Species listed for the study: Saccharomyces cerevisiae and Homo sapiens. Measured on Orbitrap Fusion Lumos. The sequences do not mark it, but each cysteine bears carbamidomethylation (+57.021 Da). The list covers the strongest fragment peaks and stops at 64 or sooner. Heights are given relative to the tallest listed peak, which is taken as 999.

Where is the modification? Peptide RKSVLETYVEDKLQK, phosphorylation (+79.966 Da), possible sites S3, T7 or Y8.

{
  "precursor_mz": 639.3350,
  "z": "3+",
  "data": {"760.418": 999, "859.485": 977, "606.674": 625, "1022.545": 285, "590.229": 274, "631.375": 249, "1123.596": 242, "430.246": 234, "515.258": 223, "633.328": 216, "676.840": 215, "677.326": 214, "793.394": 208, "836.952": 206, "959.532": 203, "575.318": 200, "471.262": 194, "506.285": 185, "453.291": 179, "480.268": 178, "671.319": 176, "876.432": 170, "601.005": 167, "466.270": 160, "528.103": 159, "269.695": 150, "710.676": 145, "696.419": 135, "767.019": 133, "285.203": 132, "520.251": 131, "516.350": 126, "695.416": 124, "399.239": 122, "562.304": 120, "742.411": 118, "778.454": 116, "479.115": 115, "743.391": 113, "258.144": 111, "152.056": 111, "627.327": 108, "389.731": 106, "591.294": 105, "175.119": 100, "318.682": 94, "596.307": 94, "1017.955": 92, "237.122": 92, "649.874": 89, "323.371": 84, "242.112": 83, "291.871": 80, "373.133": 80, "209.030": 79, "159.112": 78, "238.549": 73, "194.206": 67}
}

The ion evidence from y9 2+ at 562.304, b6 at 793.394 and y9 at 1123.596 matches a modified S3 and not a modification on T7. Ion(s) b6 at 793.394, y8 at 1022.545 and y9 at 1123.596: match for S3, no match for Y8. So it is S3: RKS[Phospho]VLETYVEDKLQK.

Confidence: 99%
Assignments: 516.35 y4, 631.38 y5, 760.42 y6, 859.49 y7, 430.25 y7 2+, 1022.55 y8, 1123.60 y9, 562.30 y9 2+, 285.20 b2, 793.39 b6, 258.14 y2-NH3, 742.41 y6-H2O, 743.39 y6-NH3, 453.29 b4-H3PO4, 695.42 b6-H3PO4, 876.43 b7-H2O, 959.53 b8-H3PO4, 480.27 b8-H3PO4 2+, 520.25 b8-H2O 2+, 606.67 prec-H3PO4 3+, 633.33 prec-H2O 3+